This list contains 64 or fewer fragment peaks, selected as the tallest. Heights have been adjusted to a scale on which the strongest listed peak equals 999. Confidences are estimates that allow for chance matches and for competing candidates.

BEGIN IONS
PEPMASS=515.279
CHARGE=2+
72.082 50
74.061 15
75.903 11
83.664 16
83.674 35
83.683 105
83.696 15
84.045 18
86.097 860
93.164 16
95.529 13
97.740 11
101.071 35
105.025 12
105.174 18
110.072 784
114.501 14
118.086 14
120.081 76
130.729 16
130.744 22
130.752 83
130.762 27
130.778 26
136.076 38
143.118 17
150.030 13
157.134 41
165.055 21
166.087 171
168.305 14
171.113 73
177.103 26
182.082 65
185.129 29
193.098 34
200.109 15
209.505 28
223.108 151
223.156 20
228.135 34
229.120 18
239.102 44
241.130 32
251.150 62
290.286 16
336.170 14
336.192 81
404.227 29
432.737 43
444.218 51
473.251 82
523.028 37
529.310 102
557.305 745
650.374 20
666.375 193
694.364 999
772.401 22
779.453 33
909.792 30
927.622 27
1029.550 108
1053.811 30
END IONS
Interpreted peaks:
- 166.09: y1 +F
- 223.11: y2 +G
- 336.19: y3 +L
- 473.25: y4 +H
- 772.40: y7 +DAL
- 444.22: b4
- 557.31: b5 +L
- 694.36: b6 +H
- 404.23: b7++ +L
- 432.74: b8++ +G
- 241.13: b2-NH3
- 74.06: a1
- 529.31: a5
- 1029.55: precursor
- 143.12: internal LG-CO
- 157.13: internal AL-CO
- 171.11: internal LG
- 185.13: internal AL
- 223.16: internal LH-CO
- 251.15: internal LH
- 86.10: imm(L/I)
- 110.07: imm(H)
- 120.08: imm(F)
Plausible peptides: {"TRDALHLGF": 0.99}
Mods: none
Explained intensity: 78%
Cleavages seen: 6 of 8
Organism: Homo sapiens
Observed mass: 1028.543 Da

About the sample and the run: The sample material stems from Homo sapiens. Sample conditions: material: leukemic blasts; clinical group: acute myeloid leukemia; extract: MHC class I peptides. These are peptides measured without any protease digest. These spectra were measured on Q Exactive HF.